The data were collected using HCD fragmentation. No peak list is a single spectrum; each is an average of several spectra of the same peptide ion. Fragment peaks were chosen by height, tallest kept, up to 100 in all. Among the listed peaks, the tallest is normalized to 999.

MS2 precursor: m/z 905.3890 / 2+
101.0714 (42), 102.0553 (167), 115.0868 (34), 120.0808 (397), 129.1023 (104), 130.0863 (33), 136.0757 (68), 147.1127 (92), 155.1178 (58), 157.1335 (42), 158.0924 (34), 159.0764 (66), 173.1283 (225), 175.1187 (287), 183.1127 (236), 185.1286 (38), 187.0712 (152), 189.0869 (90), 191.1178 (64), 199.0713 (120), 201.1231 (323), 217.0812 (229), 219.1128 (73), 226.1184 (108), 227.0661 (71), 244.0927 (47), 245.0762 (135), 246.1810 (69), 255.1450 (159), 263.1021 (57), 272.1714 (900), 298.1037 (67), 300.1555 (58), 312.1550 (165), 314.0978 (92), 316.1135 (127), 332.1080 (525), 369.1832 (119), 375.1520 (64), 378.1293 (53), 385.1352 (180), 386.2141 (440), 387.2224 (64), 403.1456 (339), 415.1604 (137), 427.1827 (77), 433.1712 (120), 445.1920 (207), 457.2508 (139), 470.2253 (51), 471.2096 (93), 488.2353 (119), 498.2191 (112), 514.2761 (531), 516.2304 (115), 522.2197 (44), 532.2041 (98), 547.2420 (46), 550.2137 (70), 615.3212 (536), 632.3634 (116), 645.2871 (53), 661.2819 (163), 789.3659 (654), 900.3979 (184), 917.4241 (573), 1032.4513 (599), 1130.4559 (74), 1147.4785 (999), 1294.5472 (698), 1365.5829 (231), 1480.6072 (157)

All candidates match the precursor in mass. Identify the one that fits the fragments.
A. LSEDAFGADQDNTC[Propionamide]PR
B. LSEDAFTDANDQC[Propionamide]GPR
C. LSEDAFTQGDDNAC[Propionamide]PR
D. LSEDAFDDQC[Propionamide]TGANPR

Best fit: D

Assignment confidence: 0.99
Fragment annotation: [(175.1187, "y1"), (272.1714, "y2"), (386.2141, "y3"), (457.2508, "y4"), (514.2761, "y5"), (615.3212, "y6"), (789.3659, "y7"), (917.4241, "y8"), (1032.4513, "y9"), (1147.4785, "y10"), (1294.5472, "y11"), (1365.5829, "y12"), (1480.6072, "y13"), (201.1231, "b2"), (445.1920, "b4"), (516.2304, "b5"), (158.0924, "y1-NH3"), (255.1450, "y2-NH3"), (369.1832, "y3-NH3"), (900.3979, "y8-NH3"), (1130.4559, "y10-NH3"), (183.1127, "b2-H2O"), (312.1550, "b3-H2O"), (427.1827, "b4-H2O"), (498.2191, "b5-H2O"), (645.2871, "b6-H2O"), (173.1283, "a2"), (488.2353, "a5"), (159.0764, "int TG"), (187.0712, "int DA"), (189.0869, "int SE-CO"), (191.1178, "int AF-CO"), (199.0713, "int SE-H2O"), (217.0812, "int SE"), (219.1128, "int AF"), (227.0661, "int ED-H2O"), (244.0927, "int DQ"), (245.0762, "int ED"), (263.1021, "int FD"), (298.1037, "int EDA-H2O"), (314.0978, "int SED-H2O"), (316.1135, "int EDA"), (332.1080, "int SED"), (378.1293, "int FDD"), (403.1456, "int SEDA"), (101.0714, "immonium Q"), (102.0553, "immonium E"), (120.0808, "immonium F"), (387.2224, "y3 isotope")]